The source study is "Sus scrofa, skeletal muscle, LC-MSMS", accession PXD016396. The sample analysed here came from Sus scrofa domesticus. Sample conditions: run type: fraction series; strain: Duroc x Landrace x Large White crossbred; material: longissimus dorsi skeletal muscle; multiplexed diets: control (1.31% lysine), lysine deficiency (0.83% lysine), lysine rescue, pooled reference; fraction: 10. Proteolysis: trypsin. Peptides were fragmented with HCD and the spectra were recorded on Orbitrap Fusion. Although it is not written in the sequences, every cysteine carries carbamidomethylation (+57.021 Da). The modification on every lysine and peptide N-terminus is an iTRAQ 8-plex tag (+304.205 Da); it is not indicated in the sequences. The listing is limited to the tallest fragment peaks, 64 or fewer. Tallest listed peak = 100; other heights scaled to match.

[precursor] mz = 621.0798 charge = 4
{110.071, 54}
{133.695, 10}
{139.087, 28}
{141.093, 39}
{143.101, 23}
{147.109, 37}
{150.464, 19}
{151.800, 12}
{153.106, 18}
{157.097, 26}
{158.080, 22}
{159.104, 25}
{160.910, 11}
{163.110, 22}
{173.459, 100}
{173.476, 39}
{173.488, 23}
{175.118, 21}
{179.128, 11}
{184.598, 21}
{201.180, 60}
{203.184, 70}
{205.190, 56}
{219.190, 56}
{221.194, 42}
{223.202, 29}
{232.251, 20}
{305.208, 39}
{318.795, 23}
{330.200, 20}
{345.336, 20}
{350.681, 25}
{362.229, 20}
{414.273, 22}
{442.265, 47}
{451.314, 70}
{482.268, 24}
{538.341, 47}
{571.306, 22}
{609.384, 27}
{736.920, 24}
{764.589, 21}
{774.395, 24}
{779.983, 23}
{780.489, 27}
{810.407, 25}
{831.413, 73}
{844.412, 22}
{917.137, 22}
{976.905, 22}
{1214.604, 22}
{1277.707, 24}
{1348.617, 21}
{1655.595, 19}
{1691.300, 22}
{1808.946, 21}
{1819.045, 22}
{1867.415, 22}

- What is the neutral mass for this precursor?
  (m/z − 1.00728) × 4 = 2480.290 Da.

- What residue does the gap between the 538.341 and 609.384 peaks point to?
  For a gap of 71.043, the match is alanine (A), with residue mass 71.037.

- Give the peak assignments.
  451.31	y1
538.34	y2
609.38	y3
442.27	b1
571.31	b2
350.68	b3^2
774.40	b11^2
831.41	b12^2
414.27	a1
110.07	H immonium
305.21	cleaved tag

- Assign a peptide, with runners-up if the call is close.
  HEETPGHRPTTNPNASK (confidence 99%)